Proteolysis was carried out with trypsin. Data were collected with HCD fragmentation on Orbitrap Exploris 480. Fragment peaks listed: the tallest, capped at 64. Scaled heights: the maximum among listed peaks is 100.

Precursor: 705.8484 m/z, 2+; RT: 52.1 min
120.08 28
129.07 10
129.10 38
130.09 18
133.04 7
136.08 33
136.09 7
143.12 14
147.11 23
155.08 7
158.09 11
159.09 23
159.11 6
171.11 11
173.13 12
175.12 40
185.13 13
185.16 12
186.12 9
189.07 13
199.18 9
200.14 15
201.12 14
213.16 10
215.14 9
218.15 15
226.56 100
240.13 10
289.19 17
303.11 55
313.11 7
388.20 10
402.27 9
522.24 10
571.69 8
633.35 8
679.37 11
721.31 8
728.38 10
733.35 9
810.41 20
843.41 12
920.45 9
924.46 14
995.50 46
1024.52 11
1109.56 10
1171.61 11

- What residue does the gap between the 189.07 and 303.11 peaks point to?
  Spacing 114.04 -> asparagine (N), residue mass 114.04.

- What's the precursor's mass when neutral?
  Subtract 1.00728 from the m/z and multiply the result by 2: 1409.682 Da.

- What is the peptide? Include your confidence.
  MGNLGQMNYIAAK
Confidence: 0.99

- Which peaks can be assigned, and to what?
  129.10: y1-H2O
130.09: y1-NH3
136.08: imm(Y)
147.11: y1
189.07: b2
200.14: y2-H2O
201.12: y2-NH3
218.15: y2
289.19: y3
303.11: b3
402.27: y4
522.24: MNYI internal
679.37: y6
810.41: y7
995.50: y9

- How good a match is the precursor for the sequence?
  Calculated m/z: 705.8470; error: +1.9 ppm.

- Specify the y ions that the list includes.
  y1, y2, y3, y4, y6, y7 and y9.

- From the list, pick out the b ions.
  b2 and b3.

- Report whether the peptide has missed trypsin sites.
  Missed cleavages: none.